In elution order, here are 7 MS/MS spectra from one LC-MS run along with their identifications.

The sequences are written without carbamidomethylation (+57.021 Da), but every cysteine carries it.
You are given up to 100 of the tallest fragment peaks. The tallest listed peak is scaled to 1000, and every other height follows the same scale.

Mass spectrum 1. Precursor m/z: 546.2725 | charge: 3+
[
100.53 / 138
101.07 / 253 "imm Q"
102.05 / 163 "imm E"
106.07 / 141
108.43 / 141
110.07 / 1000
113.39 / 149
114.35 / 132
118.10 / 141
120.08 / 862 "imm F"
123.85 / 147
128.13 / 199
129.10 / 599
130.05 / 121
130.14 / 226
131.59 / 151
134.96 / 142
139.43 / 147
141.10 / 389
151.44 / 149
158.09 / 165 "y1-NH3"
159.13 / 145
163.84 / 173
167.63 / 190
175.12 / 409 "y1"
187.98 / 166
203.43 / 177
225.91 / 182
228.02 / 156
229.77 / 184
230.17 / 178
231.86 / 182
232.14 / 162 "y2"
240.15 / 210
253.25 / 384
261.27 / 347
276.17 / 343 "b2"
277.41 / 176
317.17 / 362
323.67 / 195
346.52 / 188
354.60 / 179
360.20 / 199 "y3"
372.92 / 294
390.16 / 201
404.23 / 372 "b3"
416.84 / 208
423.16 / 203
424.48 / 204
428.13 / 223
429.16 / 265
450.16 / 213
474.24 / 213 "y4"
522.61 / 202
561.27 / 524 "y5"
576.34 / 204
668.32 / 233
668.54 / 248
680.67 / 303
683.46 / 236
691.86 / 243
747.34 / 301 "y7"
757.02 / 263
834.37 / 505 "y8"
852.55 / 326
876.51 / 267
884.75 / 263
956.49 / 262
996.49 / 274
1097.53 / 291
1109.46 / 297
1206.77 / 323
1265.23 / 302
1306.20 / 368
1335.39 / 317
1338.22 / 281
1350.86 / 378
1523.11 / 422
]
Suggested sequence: FKQIGTQSGESNQGR 99%

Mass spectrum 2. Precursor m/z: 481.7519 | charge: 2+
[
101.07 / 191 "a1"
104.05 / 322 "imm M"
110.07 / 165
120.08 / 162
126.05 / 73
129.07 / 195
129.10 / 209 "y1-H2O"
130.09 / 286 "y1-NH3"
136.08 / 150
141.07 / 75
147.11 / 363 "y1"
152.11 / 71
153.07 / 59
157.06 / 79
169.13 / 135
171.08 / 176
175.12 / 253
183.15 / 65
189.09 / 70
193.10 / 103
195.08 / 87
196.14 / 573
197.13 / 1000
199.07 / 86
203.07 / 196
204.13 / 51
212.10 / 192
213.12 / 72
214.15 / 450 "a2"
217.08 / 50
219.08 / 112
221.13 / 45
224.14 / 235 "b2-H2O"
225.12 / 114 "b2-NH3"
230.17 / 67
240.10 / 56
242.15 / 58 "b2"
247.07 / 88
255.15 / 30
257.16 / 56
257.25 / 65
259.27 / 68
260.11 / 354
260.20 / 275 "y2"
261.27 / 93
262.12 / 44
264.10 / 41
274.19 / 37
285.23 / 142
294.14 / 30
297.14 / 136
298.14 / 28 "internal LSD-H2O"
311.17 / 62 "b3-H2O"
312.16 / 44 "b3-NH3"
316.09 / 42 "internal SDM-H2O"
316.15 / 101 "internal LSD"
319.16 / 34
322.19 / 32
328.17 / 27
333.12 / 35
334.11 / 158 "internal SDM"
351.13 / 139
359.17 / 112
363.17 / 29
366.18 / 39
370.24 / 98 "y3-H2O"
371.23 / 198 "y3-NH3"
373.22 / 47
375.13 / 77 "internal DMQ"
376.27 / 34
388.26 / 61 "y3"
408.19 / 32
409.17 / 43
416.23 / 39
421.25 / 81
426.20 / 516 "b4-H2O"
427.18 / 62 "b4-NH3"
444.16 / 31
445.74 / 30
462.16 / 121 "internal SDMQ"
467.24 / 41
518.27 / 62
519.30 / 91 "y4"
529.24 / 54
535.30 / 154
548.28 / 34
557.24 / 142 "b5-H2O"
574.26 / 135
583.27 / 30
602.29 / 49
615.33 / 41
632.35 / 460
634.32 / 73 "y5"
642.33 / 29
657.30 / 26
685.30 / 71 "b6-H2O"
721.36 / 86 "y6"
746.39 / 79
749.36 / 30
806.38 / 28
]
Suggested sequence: QLSDMQIK 99%

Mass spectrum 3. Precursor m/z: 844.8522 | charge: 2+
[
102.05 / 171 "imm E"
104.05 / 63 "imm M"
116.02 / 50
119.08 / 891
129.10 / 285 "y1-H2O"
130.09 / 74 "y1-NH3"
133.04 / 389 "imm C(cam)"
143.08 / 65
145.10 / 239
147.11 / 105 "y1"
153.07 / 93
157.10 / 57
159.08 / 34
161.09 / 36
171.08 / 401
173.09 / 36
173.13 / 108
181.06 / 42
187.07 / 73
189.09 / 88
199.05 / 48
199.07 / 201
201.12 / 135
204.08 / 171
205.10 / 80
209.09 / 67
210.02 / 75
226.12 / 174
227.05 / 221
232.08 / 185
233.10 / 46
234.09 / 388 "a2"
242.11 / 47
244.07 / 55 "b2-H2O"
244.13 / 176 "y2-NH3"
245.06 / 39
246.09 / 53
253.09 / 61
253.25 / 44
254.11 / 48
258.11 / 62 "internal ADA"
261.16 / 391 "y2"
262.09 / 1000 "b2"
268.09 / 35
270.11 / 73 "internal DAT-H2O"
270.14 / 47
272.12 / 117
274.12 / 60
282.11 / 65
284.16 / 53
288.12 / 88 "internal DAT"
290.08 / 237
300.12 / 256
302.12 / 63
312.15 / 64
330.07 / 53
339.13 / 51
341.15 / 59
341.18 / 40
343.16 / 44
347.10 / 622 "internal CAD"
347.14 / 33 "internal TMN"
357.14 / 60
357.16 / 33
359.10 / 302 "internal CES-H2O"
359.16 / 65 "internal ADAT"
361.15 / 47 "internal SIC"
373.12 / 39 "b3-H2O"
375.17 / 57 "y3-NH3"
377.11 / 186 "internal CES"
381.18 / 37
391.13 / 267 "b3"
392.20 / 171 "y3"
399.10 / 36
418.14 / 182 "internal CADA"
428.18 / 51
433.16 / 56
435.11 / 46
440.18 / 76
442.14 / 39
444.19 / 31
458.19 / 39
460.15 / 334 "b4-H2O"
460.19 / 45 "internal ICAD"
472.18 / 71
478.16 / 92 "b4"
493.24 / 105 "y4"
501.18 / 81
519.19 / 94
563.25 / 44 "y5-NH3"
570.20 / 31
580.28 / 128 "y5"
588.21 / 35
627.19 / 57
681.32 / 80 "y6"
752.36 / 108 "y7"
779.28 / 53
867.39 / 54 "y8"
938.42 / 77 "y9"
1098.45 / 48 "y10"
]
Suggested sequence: TCESICADATSTMNK 99%

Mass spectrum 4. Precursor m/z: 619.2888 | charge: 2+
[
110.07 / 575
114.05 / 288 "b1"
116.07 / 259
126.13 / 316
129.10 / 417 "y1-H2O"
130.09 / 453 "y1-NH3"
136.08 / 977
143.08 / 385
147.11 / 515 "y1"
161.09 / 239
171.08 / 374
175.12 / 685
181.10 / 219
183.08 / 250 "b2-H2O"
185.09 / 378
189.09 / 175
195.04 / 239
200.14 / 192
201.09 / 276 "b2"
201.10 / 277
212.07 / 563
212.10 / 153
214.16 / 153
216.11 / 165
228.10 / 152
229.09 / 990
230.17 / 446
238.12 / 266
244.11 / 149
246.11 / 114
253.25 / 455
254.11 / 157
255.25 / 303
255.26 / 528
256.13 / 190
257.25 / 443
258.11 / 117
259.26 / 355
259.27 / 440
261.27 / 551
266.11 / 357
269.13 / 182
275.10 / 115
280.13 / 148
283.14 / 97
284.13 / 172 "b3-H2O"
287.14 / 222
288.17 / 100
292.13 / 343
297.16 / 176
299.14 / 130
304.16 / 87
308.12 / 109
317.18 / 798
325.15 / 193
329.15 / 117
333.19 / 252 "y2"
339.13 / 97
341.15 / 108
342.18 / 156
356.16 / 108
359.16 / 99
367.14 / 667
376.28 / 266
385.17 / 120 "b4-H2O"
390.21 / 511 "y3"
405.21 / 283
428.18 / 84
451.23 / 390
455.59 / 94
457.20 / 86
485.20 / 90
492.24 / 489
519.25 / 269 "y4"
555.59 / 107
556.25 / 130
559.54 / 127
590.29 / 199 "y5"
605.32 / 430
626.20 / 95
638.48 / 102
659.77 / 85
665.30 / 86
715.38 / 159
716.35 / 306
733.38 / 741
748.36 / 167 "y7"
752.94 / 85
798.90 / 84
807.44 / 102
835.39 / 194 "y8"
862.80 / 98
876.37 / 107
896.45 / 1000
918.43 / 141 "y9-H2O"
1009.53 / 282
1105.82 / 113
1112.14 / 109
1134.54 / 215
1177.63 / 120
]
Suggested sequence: [Acetyl]-ASTTSGTAEGWK 90%

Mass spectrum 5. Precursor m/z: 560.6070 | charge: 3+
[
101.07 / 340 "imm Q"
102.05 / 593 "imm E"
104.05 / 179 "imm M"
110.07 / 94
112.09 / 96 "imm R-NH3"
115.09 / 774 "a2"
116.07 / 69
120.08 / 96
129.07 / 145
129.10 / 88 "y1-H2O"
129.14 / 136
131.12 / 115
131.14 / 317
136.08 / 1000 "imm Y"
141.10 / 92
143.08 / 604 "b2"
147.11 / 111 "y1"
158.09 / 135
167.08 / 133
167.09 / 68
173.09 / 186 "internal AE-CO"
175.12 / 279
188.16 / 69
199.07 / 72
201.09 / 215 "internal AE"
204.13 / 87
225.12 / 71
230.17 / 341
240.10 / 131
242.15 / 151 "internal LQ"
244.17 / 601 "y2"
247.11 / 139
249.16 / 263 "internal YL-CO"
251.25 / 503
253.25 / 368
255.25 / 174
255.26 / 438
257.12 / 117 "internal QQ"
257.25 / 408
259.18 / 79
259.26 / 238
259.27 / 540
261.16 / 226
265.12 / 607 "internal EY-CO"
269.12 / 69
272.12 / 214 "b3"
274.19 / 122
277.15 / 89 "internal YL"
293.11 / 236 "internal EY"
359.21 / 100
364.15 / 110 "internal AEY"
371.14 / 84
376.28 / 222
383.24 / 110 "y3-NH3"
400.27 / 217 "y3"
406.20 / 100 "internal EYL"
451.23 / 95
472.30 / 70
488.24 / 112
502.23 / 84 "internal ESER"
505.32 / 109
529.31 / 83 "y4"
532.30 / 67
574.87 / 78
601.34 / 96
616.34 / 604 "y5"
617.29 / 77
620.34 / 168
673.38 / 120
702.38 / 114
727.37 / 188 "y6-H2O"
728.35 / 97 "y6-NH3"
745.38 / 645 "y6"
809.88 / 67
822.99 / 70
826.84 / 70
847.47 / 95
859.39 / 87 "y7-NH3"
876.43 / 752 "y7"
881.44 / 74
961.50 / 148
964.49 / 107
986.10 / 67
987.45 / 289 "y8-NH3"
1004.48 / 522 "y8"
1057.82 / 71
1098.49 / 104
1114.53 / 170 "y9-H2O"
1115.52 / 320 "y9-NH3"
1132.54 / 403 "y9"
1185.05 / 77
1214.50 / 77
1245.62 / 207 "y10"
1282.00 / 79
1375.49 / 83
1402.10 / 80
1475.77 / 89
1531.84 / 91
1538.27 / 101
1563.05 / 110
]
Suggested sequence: AAEYLQQMESERPK 99%

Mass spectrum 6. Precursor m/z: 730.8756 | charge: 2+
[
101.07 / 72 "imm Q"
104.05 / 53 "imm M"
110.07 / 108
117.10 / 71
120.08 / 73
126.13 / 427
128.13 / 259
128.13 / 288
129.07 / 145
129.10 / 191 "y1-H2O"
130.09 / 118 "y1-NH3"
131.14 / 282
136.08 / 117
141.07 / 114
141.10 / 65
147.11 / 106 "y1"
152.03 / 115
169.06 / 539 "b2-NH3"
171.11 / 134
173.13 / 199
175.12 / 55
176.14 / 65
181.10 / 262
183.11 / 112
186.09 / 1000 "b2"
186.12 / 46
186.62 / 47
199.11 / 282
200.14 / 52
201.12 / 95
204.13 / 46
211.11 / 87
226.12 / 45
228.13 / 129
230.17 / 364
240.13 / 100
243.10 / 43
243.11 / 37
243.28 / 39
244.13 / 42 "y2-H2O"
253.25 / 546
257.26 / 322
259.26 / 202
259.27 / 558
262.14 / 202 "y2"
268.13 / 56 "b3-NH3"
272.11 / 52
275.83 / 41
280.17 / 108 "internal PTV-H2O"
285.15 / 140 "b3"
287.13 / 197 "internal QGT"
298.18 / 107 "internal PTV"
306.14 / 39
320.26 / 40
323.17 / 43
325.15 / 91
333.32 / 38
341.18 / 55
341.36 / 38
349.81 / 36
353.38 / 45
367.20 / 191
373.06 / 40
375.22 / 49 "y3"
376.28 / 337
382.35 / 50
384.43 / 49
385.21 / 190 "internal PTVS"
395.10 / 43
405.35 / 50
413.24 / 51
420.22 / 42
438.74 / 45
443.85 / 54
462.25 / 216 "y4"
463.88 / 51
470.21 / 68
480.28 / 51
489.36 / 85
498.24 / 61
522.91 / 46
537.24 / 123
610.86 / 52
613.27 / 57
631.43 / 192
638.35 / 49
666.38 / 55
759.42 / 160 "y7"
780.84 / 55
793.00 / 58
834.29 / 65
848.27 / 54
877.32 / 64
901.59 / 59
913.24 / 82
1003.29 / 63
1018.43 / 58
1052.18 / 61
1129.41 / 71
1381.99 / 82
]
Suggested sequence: GQVQGTMPTVSIDK 99%

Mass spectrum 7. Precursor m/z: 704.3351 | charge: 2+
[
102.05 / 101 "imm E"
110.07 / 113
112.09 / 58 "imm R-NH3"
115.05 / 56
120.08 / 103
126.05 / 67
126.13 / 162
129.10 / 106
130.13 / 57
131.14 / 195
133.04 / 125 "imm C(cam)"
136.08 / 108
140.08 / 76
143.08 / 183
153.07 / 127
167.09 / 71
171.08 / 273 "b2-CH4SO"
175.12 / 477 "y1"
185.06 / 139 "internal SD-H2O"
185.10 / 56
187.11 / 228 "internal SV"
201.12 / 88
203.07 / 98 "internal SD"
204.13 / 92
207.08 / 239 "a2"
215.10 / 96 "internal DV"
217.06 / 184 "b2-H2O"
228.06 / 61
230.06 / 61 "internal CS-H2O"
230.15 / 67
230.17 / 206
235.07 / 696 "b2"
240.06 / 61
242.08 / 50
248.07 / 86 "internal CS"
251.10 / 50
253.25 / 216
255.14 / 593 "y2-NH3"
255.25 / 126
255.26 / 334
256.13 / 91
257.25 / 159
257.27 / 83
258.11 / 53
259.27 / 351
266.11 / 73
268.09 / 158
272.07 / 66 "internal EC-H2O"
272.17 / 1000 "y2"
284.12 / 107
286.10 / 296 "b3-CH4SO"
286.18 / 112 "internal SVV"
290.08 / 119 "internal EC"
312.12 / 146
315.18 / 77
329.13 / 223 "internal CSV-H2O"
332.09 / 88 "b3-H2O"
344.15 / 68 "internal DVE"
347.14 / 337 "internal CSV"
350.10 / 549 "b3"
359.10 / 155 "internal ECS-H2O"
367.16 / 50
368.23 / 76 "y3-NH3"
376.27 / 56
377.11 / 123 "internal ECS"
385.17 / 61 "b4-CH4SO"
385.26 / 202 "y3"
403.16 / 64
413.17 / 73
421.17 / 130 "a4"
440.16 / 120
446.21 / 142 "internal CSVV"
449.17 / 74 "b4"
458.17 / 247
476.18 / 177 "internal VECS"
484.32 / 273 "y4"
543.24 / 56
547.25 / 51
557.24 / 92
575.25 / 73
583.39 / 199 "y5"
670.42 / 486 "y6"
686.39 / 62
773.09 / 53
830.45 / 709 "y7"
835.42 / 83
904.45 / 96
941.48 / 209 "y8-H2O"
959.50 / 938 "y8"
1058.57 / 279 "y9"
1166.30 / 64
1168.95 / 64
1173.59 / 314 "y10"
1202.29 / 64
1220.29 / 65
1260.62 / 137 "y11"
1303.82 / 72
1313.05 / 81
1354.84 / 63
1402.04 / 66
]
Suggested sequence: M[Oxidation]SDVECSVVIPR 99%

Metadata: Species: Mytilus galloprovincialis. Recorded for this sample: run type: fraction series; material: hemocytes; tmt mix: 5 control and 5 Vibrio splendidus infected pools; fraction: high pH fraction 1. Digestion protease: trypsin. The measurements were made on LTQ Orbitrap Elite.